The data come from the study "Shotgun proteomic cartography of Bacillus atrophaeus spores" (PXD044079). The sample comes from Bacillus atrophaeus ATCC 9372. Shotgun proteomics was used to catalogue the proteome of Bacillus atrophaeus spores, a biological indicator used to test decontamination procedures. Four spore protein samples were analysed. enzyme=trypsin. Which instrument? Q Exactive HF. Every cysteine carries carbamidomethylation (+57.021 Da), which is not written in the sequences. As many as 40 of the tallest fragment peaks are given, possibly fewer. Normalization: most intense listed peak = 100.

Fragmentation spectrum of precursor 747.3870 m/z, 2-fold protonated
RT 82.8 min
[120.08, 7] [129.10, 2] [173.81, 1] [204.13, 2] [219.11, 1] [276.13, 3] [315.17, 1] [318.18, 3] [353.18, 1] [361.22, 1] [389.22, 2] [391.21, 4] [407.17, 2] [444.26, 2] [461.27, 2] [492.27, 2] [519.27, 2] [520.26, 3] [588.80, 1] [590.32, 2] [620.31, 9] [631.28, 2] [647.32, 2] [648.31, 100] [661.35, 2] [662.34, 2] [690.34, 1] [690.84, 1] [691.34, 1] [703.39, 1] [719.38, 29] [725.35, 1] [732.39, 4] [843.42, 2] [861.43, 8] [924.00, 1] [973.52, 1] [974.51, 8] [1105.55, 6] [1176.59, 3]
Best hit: IGFAMIEAAEKEGK
Chance of being right: 0.99
Also possible: nothing close
Modifications: none | Share of listed intensity explained: 30% | Bonds covered: 11 of 13 | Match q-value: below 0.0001 | Protein match: Cysteine synthase (BATR1942_18975, A0ABN3ZKM5) | Position in protein: 48-61 | Measured neutral mass: 1492.759 Da | Residues whose order the peaks leave open: K11-E12, G13-K14
Annotation:
[120.08, 7] [imm F] [129.10, 2] [y1-H2O] [173.81, 1] [?] [204.13, 2] [y2] [219.11, 1] [?] [276.13, 3] [internal-GFA] [315.17, 1] [y3-H2O] [318.18, 3] [b3] [353.18, 1] [?] [361.22, 1] [a4] [389.22, 2] [b4] [391.21, 4] [?] [407.17, 2] [internal-GFAM] [444.26, 2] [?] [461.27, 2] [y4] [492.27, 2] [a5] [519.27, 2] [?] [520.26, 3] [b5] [588.80, 1] [y11++] [590.32, 2] [y5] [620.31, 9] [?] [631.28, 2] [?] [647.32, 2] [?] [648.31, 100] [?] [661.35, 2] [y6] [662.34, 2] [y12++] [690.34, 1] [?] [690.84, 1] [y13++] [691.34, 1] [y13++ iso1] [703.39, 1] [?] [719.38, 29] [?] [725.35, 1] [?] [732.39, 4] [y7] [843.42, 2] [y8-H2O] [861.43, 8] [y8] [924.00, 1] [?] [973.52, 1] [?] [974.51, 8] [y9] [1105.55, 6] [y10] [1176.59, 3] [y11]